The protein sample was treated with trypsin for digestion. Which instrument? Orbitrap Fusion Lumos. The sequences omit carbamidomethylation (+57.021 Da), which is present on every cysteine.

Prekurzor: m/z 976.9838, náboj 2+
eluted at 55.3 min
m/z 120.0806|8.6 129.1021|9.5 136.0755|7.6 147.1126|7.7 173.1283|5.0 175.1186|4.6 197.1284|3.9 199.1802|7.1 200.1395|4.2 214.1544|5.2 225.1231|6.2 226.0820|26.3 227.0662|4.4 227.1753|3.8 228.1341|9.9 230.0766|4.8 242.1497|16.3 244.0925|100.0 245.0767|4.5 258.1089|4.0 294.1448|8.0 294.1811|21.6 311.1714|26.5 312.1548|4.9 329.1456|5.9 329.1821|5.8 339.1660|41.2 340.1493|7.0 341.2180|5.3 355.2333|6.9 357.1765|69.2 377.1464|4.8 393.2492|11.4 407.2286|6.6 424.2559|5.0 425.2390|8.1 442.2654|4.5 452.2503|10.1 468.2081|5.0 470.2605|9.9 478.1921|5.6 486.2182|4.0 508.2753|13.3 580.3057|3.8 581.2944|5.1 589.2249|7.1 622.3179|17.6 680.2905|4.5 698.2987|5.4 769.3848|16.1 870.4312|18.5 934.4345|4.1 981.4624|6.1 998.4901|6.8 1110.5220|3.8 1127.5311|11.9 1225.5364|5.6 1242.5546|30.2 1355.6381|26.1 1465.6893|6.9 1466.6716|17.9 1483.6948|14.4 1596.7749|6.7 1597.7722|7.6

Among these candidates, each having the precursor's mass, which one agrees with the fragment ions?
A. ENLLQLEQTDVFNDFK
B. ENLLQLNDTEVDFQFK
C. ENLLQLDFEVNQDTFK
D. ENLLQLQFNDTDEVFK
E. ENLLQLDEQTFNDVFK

E. Compare the matched b and y ions: 10 for A, 9 for B, 10 for C, 10 for D and 16 for E.

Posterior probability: 99%
Peak identities: 120.08 is imm. F; 129.10 is y1-H2O+; 147.11 is y1+; 199.18 is int LL-CO; 200.14 is int NL-CO; 214.15 is int LQ-CO; 226.08 is b2-H2O+; 227.07 is b2-NH3+; 227.18 is int LL; 228.13 is int NL; 230.08 is int ND; 242.15 is int LQ; 244.09 is b2+; 245.08 is int DE; 258.11 is int EQ; 294.18 is y2+; 329.15 is int NDV; 329.18 is a3+; 339.17 is b3-H2O+; 340.15 is b3-NH3+; 341.22 is int NLL; 355.23 is int LLQ; 357.18 is b3+; 377.15 is int FND; 393.25 is y3+; 442.27 is a4+; 452.25 is b4-H2O+; 470.26 is b4+; 478.19 is int TFND; 486.22 is int QLDE; 508.28 is y4+; 580.31 is b5-H2O+; 581.29 is b5-NH3+; 622.32 is y5+; 769.38 is y6+; 870.43 is y7+; 981.46 is y8-NH3+; 998.49 is y8+; 1110.52 is y9-NH3+; 1127.53 is y9+; 1225.54 is y10-NH3+; 1242.55 is y10+; 1355.64 is y11+; 1465.69 is y12-H2O+; 1466.67 is y12-NH3+; 1483.69 is y12+; 1596.77 is y13+; 1597.77 is y13+ isotope